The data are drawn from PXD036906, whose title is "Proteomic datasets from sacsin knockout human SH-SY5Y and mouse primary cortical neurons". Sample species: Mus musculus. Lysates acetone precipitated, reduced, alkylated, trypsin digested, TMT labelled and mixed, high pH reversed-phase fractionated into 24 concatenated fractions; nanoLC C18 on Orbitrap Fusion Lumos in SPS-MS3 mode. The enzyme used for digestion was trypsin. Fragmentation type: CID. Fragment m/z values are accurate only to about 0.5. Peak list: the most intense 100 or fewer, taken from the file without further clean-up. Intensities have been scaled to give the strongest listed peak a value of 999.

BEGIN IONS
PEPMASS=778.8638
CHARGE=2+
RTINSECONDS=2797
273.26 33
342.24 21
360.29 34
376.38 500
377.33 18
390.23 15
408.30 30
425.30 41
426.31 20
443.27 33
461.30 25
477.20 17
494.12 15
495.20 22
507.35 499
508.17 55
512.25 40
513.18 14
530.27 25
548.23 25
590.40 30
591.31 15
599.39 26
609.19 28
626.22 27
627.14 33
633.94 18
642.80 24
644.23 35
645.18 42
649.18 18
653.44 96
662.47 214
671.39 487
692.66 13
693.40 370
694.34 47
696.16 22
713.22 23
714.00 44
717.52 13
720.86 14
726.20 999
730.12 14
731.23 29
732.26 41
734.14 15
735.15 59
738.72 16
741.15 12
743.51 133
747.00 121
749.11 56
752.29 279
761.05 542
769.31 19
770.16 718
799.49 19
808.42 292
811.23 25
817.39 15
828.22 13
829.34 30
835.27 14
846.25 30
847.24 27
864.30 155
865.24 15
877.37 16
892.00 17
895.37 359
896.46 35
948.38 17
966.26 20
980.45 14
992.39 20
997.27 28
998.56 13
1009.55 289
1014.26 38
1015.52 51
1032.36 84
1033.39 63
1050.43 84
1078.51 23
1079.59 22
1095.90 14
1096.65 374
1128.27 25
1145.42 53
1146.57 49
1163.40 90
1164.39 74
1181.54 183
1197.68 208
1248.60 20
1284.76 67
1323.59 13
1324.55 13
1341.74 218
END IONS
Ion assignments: 273.26 b3 | 342.24 b4-H2O | 360.29 b4 | 376.38 y1 | 377.33 y1 isotope | 443.27 b5-H2O | 461.30 b5 | 507.35 y2 | 508.17 y2 isotope | 530.27 b6-H2O | 548.23 b6 | 599.39 y8++ | 644.23 b7-H2O | 662.47 b7 or y10-H2O++ | 671.39 y10++ | 693.40 y3 | 694.34 y3 isotope | 732.26 b8-NH3 | 770.16 parent-H2O++ | 808.42 y4 | 864.30 b9 | 865.24 b9 isotope | 895.37 y5 | 896.46 y5 isotope | 1009.55 y6 | 1032.36 b10-H2O | 1050.43 b10 | 1078.51 y7-H2O | 1096.65 y7 | 1163.40 b11-H2O | 1164.39 b11-H2O isotope | 1181.54 b11 | 1197.68 y8 | 1284.76 y9 | 1341.74 y10
Top hit: SQGSTSNSDWMK[TMT6plex] (prob. 99%)
Modifications: a TMT 6/10/11-plex tag on K12
Chemical formula: C61[13C]4H102N17[15N]O24S
Monoisotopic mass: 1555.7140 Da
Mass error: -0.6 ppm
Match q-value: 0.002
Species: Mus musculus
Observed mass: 1555.713 Da
Residues the ladder does not order: S1-Q2